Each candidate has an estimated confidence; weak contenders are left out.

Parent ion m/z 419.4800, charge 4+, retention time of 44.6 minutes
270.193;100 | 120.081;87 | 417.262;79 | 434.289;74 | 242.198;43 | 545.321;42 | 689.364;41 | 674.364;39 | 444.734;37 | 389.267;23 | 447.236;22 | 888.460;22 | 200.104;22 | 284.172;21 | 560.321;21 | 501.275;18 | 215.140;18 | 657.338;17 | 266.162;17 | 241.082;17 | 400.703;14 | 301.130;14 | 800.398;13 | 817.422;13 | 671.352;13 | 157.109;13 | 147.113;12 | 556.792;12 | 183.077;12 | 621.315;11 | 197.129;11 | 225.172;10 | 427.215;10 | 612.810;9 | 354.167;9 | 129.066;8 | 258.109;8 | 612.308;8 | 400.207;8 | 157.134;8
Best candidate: RIFQEIAQELYHK
Probability correct: 0.99
Not ruled out: none
Chemical formula: C77H119N21O21; Monoisotopic mass: 1673.8889 Da; Mass error: +1.2 ppm; Order taken from the database: R1-I2
Explained peaks:
270.193;100 <b2> | 120.081;87 <immonium F> | 417.262;79 <b3> | 434.289;74 <unknown> | 242.198;43 <a2> | 545.321;42 <b4> | 689.364;41 <y5> | 674.364;39 <b5> | 444.734;37 <y7++> | 389.267;23 <a3> | 447.236;22 <y3> | 888.460;22 <y7> | 200.104;22 <int(AQ)> | 284.172;21 <y2> | 560.321;21 <y4> | 501.275;18 <y8++> | 215.140;18 <unknown> | 657.338;17 <b5-NH3> | 266.162;17 <y2-H2O> | 241.082;17 <unknown> | 400.703;14 <y6-NH3++> | 301.130;14 <int(YH)> | 800.398;13 <y6-NH3> | 817.422;13 <y6> | 671.352;13 <y5-H2O> | 157.109;13 <unknown> | 147.113;12 <y1> | 556.792;12 <y9-H2O++> | 183.077;12 <unknown> | 621.315;11 <y10-NH3++> | 197.129;11 <unknown> | 225.172;10 <unknown> | 427.215;10 <unknown> | 612.810;9 <unknown> | 354.167;9 <unknown> | 129.066;8 <unknown> | 258.109;8 <int(QE)> | 612.308;8 <unknown> | 400.207;8 <y6-H2O++> | 157.134;8 <unknown>

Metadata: The sample was obtained from Homo sapiens. The peptides come from proteins digested with trypsin. These are HCD spectra.